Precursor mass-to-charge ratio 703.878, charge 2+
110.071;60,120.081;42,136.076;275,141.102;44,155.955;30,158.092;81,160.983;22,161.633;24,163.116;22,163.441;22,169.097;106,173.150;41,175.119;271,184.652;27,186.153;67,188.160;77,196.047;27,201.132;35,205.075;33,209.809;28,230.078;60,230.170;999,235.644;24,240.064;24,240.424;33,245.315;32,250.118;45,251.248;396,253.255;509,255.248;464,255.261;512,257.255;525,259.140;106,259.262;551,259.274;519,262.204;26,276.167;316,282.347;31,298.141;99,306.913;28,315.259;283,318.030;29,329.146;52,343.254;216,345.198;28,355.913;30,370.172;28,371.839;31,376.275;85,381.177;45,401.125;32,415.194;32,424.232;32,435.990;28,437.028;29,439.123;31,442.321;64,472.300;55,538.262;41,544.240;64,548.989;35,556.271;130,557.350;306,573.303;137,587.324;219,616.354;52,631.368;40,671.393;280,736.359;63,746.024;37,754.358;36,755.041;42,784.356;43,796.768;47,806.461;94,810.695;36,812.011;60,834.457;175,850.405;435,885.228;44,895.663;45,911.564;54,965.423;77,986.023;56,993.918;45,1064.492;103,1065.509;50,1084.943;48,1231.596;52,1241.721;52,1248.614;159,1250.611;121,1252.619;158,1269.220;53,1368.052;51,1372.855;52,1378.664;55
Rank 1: (+229.16)-IVDNYPAETR
How sure: confident
Not ruled out: n/a
Modified residues: a TMT 6/10/11-plex tag on the N-terminus | Share of listed intensity explained: 40% | Bonds covered: 7 of 9 | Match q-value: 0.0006 | Precursor neutral mass: 1405.741 Da | Stretches of unproven order: P6-E8
What each peak is: immonium Y (136.076); y1-NH3 (158.092); y1 (175.119); intact tag (230.170); y2-NH3 (259.140); y2 (276.167); PAE internal (298.141); a1 (315.259); VDN internal (329.146); b1 (343.254); b2 (442.321); y5-NH3 (556.271); b3 (557.350); y5 (573.303); b4 (671.393); y6 (736.359); a5 (806.461); b5 (834.457); y7 (850.405); y8 (965.423); y9 (1064.492)

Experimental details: The specimen is from Mytilus galloprovincialis. Sample conditions: material: oocytes; multiplexed conditions: seawater control, DMSO 1.5 M, ethylene glycol 1.5 M, each cryoprotectant with flash freezing or monitored slow freezing; fraction: 2. The proteins were cleaved with trypsin. Mass spectrometer used: LTQ Orbitrap Elite.